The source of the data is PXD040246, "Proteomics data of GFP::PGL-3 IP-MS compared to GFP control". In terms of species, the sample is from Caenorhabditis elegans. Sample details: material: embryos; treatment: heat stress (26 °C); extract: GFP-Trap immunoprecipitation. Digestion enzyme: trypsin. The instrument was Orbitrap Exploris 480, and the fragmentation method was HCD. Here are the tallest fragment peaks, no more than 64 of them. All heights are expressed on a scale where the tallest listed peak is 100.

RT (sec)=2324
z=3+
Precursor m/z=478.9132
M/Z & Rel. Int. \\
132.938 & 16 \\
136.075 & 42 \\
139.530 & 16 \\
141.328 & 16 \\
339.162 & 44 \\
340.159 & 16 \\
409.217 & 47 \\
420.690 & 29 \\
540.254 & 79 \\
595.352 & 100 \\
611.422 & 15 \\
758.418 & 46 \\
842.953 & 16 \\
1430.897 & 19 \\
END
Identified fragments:
* 409.217 = y3 +FSR
* 540.254 = y4 +M
* 339.162 = y5^2 +H
* 420.690 = y6^2 +Y
* 595.352 = b5
* 758.418 = b6 +Y
* 136.075 = imm(Y)
Proposed peptide: RLLPDYHMFSR [probable, 90%]
Precursor mass error: -4.2 ppm | Intensity explained: 77% | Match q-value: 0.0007 | Protein match: Transcriptional regulator ATRX homolog (xnp-1, Q9U7E0) | Position in protein: 780-790 | Order taken from the database: R1-D5, F9-R11